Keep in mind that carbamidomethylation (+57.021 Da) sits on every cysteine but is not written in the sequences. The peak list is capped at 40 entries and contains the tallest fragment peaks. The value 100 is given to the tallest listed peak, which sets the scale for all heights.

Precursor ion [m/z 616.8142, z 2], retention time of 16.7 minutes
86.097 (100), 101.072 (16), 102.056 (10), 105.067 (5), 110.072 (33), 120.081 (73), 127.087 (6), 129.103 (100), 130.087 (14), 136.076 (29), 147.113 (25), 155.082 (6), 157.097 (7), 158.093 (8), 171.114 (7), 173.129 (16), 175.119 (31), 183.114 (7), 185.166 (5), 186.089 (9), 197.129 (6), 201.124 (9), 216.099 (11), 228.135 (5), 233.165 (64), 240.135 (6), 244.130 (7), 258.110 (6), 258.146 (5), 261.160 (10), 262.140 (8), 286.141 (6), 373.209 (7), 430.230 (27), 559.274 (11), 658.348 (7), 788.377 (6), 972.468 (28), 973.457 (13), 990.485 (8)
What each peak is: y1+ +K (147.113), y3+ +PE (373.209), y4+ +G (430.230), y5+ +E (559.274), y6+ +V (658.348), y9+ +GQE (972.468), b2+ +FI (261.160), y1-H2O+ (129.103), y1-NH3+ (130.087), y2-H2O+ (258.146), a2+ (233.165), int. GP-CO (127.087), int. GP (155.082), int. GQ-CO (158.093), int. IG (171.114), int. GQ (186.089), int. QE (258.110), int. VEG (286.141), immonium L/I (86.097), immonium Q (101.072), immonium E (102.056), immonium F (120.081)
Best candidate: FIGQEVEGPEK, very strong, 99%
Modified residues: none
Precursor mass error: +4.4 ppm
Share of listed intensity explained: 72%
Bonds covered: 6 of 10
Protein: Putative Imidazolonepropionase (NITMOv2_1037, A0A0K2G946)
Location: 148-158
Precursor neutral mass: 1231.614 Da
Order not fixed by the main ion series: F1-I2, G3-E5, P9-E10

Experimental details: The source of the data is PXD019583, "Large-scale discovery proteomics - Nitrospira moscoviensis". The sample was obtained from Nitrospira moscoviensis. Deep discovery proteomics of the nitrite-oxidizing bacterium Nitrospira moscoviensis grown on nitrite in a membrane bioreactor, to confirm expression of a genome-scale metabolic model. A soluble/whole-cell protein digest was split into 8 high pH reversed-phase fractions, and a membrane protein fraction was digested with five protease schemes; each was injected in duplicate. Sample conditions: strain: M-1; genome: NZ_CP011801.1; material: cells; medium: NOB mineral salts medium with nitrite; setting: membrane bioreactor, steady state; extract: membrane protein fraction (DDM solubilised). Enzyme used for proteolysis: trypsin. For these measurements the instrument was Q Exactive.